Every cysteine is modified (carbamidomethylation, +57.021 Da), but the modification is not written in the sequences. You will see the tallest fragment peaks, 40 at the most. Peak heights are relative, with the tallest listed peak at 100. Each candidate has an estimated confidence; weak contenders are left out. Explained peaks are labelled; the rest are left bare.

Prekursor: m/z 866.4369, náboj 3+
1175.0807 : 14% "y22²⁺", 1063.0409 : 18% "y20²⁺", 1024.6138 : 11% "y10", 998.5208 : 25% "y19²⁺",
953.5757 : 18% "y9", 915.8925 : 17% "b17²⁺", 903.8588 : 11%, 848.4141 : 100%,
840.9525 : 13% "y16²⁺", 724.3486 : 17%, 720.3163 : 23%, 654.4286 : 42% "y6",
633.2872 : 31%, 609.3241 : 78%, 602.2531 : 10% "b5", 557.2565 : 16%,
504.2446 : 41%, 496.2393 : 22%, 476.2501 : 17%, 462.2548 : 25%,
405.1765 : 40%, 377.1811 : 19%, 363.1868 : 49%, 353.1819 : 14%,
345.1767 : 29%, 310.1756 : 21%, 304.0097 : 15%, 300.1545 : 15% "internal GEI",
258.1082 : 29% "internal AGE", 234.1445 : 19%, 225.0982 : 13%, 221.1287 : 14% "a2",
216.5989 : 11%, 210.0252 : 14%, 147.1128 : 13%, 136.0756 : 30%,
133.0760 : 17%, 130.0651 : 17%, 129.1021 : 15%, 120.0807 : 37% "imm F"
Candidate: TFSHELSDFGLESTAGEIPVVAIR plus a sodium ion in place of a proton (+21.982 Da), site not determined
Certainty: 40%
Observed mass: 2596.289 Da

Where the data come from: Material from Homo sapiens was analysed. Single-cell label-free proteomics compared human oocytes at the germinal vesicle (immature) stage with metaphase II oocytes matured in vitro or in vivo, to describe protein changes during maturation and heterogeneity of in vitro matured oocytes. Several oocytes were often taken from the same donor. Sample details: material: oocyte (single cell); time: metaphase II; treatment: in vitro maturation. Enzyme used for proteolysis: trypsin. MS instrument: Q Exactive HF | fragmentation: HCD.